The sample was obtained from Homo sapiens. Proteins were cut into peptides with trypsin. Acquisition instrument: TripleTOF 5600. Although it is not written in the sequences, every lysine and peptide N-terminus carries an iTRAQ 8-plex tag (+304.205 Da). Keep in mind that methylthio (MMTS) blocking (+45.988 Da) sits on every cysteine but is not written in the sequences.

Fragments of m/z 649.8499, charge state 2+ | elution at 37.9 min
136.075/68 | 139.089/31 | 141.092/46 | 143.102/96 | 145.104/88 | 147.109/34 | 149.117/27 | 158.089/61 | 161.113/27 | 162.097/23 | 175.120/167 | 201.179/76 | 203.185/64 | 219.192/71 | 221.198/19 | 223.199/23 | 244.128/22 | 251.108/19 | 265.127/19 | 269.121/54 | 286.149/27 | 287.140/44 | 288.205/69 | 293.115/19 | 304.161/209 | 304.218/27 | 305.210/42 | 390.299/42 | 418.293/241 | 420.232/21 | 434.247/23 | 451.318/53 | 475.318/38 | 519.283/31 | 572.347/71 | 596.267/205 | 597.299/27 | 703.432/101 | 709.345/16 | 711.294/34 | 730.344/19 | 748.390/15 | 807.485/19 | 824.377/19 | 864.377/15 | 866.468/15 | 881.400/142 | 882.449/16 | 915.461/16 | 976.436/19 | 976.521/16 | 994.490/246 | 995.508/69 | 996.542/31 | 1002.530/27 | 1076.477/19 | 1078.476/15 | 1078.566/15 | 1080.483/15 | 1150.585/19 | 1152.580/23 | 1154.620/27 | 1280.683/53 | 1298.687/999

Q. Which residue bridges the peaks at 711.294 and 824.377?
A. Peak-to-peak difference 113.083; matches leucine or isoleucine (L/I), residue mass 113.084.

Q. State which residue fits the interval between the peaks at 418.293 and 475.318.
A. The interval measures 57.025 and matches glycine (G), residue mass 57.021.

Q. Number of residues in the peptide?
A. 8 amino acid residues.

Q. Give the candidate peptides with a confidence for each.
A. LGLDYEER, 99%

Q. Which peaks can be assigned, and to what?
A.
175.120,y(1) +R
304.161,y(2) +E
596.267,y(4) +YE
711.294,y(5) +D
824.377,y(6) +L
881.400,y(7) +G
418.293,b(1) +L
475.318,b(2) +G
703.432,b(4) +LD
286.149,y(2)-H2O
864.377,y(7)-NH3
390.299,a(1)
1298.687,precursor
136.075,imm(Y)
305.210,tag ion